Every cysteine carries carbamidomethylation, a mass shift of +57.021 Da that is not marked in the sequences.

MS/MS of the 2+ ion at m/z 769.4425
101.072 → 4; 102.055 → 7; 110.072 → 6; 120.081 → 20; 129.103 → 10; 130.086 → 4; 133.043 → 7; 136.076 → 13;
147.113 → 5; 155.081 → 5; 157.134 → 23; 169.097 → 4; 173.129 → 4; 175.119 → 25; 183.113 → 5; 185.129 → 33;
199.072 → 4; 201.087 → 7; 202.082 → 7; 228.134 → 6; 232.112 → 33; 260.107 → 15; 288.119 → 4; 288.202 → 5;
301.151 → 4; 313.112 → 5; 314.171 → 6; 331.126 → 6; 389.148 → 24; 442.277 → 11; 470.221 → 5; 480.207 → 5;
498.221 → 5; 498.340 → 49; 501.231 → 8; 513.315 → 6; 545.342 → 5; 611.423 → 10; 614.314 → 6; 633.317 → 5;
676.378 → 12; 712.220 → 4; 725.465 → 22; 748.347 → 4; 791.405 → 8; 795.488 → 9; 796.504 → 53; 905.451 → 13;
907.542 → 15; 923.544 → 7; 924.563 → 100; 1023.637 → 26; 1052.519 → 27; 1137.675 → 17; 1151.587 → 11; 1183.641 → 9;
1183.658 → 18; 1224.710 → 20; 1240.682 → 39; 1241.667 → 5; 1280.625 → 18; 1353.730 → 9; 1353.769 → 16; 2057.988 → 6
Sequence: ALLGPYGAHLTGVLR [99%]
Elemental formula: C71H116N20O18 | Monoisotopic mass: 1536.8776 Da | Mass error: -4.7 ppm | Matched intensity: 23% | Cleavages seen: 8 of 14 | Source protein: Amino acid transporter 8, putative (Tb04.3M17.50, Q584L9) | Residues whose order the peaks leave open: A1-L2, P5-Y6, G7-A8, H9-L10, T11-V13
Labelled peaks:
y12	1240.68
b2	185.13
y1	175.12
a2	157.13
y11	1183.66
y13	1353.77
imm. Y	136.08
y7	795.49
y9	923.54
imm. H	110.07
y2	288.20
y5	545.34

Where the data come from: The sample was prepared from Trypanosoma brucei. Sample details: material: cells; time: bloodstream form. Peptides were produced with trypsin as the protease. Note that the instrument was Q Exactive. The peak lists were processed by MaxQuant, which moves fragments of known charge to their 1+ m/z.